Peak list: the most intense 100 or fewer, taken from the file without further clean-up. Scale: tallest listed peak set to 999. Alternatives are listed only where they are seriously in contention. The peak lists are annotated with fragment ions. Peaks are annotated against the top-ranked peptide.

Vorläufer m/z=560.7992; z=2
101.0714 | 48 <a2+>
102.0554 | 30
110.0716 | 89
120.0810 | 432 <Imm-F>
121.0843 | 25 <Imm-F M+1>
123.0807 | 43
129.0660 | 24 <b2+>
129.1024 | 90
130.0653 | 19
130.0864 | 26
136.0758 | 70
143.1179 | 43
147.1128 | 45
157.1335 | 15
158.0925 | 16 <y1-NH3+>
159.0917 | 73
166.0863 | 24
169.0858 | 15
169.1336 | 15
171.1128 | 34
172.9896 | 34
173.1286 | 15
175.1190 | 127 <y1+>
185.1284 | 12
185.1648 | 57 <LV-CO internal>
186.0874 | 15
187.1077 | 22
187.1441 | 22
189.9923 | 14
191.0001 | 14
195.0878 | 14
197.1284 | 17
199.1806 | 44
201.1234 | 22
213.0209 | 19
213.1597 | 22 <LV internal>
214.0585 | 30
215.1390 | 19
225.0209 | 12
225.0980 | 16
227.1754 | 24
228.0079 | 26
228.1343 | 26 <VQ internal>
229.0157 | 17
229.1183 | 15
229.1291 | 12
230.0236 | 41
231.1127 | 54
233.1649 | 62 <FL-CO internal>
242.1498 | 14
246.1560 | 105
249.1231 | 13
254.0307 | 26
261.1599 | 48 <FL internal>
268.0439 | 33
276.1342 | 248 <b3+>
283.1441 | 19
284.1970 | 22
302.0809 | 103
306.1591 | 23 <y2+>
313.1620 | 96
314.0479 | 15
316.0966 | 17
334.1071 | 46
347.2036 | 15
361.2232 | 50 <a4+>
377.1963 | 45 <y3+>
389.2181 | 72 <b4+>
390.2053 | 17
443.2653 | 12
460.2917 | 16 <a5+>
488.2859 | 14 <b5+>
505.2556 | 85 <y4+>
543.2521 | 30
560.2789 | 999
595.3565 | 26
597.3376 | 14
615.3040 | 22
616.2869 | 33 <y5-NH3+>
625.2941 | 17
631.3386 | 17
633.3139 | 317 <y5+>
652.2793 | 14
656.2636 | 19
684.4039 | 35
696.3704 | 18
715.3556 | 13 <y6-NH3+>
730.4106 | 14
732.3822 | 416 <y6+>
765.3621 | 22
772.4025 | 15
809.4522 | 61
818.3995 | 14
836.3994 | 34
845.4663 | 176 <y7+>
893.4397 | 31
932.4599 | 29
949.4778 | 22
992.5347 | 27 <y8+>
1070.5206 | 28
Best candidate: GAFLVQQAMR (99%)
Modifications: none
Chemical formula: C49H81N15O13S
Monoisotopic mass: 1119.5859 Da
Mass error: -1.8 ppm
Cleavages seen: 8 of 9
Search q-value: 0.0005
Observed mass: 1119.584 Da

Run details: Origin (species): Nicotiana benthamiana. The proteins had been digested by trypsin. Where isotope peaks gave a fragment's charge, it was converted to its singly charged m/z.